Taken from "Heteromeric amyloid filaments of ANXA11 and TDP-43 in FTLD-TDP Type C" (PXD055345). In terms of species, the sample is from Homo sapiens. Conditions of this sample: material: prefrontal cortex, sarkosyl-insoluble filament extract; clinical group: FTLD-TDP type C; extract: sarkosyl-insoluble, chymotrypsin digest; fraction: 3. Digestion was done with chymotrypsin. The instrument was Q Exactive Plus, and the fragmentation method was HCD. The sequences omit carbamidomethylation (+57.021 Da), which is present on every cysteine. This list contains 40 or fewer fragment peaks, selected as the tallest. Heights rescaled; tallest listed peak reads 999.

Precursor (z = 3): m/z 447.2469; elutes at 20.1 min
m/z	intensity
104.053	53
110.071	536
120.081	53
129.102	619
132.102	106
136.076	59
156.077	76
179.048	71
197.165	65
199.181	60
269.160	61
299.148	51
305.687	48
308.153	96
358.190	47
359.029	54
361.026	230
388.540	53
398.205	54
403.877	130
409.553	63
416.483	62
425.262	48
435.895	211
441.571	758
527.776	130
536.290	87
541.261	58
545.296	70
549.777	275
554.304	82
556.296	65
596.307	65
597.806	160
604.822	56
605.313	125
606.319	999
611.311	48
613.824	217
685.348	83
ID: KLREQMERHL
Estimated confidence: 0.99
PTMs: none
Molecular formula: C56H98N20O16S
Calculated monoisotopic mass: 1338.7190 Da
Intensity explained: 58%
Backbone bonds with an ion: 7 of 9
Organism: Homo sapiens
Measured neutral mass: 1338.719 Da
Matched peaks: M immonium = 104.053, H immonium = 110.071, y1 = 132.102, y2 = 269.160, y3 = 425.262, p-NH3+++ = 441.571, b8-NH3++ = 527.776, b8++ = 536.290, y8-NH3++ = 541.261, y8++ = 549.777, y4 = 554.304, b9-NH3++ = 596.307, y9-NH3++ = 597.806, b9++ = 604.822, y9++ = 606.319, y5 = 685.348